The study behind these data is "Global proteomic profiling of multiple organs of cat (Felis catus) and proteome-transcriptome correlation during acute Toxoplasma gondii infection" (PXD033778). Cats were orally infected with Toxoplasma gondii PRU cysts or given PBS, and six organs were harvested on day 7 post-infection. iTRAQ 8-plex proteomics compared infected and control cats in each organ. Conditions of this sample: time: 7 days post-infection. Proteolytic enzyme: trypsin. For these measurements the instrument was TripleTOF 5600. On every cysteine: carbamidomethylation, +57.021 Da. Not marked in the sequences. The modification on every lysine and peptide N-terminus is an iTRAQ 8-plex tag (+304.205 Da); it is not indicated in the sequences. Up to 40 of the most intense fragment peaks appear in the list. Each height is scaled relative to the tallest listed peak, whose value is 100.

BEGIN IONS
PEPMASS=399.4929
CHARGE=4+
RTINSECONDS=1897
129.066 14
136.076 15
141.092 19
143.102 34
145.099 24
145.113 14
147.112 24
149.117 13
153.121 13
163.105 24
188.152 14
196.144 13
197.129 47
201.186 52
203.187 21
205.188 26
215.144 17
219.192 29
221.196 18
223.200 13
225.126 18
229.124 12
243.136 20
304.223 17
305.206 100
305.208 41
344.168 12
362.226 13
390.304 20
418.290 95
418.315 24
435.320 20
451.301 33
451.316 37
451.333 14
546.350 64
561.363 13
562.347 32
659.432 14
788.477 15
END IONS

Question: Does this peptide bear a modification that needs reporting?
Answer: No.

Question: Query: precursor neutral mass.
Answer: Take the m/z, subtract 1.00728, multiply what remains by 4, and you get 1593.942 Da.

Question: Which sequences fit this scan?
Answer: LQLEIDQK (0.99)

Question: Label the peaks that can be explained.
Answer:
  305.21 cleaved tag
  390.30 a1+
  418.29 b1+
  451.32 y1+
  546.35 b2+
  561.36 y2-H2O+
  562.35 y2-NH3+
  659.43 b3+
  788.48 b4+

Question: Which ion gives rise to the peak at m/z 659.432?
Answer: m/z 659.432 represents b3+, namely the first 3 residues (LQL), charge 1+.

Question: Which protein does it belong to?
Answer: Nuclear migration protein nudC (NUDC, A0ABI8A7A7), residues 115 to 122.

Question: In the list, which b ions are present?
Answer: b1, b2, b3 and b4.